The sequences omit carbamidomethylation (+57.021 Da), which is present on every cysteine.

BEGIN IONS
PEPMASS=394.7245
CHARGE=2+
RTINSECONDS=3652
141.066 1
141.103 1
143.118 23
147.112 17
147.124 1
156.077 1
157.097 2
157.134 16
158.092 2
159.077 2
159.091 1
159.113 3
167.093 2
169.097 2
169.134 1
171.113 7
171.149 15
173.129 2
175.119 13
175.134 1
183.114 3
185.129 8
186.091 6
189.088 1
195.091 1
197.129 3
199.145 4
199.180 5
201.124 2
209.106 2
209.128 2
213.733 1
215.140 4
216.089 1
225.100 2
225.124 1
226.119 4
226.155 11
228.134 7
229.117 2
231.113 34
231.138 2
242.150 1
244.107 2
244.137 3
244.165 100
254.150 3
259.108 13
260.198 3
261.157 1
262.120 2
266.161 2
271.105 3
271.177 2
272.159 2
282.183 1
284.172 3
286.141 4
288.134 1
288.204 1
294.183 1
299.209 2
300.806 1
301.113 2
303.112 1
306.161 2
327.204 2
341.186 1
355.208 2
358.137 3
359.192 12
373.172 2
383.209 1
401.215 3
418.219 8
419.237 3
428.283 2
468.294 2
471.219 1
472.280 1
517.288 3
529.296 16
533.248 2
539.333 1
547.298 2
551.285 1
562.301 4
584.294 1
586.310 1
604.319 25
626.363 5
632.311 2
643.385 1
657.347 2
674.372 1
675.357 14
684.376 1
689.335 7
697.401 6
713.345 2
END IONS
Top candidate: LASVGWR
Est. probability: 90%
Modified residues: none
Elemental formula: C36H57N11O9
Monoisotopic mass: 787.4341 Da
Species: Rattus norvegicus
Measured neutral mass: 787.434 Da
Labelled peaks:
157.134	a2
158.092	y1-NH3
159.091	imm. W
175.119	y1
185.129	b2
244.165	a3
254.150	b3-H2O
272.159	b3
418.219	y3
517.288	y4
586.310	y5-H2O
604.319	y5
657.347	y6-H2O
675.357	y6

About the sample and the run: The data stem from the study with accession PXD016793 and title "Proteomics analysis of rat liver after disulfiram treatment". The sample is from Rattus norvegicus. The sample: strain: Sprague-Dawley; material: liver; treatment: disulfiram; dose: 100 mg/kg body weight; medium: standard diet; time: 12 weeks. The enzyme used for digestion was trypsin. Spectra were recorded on Q Exactive using HCD fragmentation.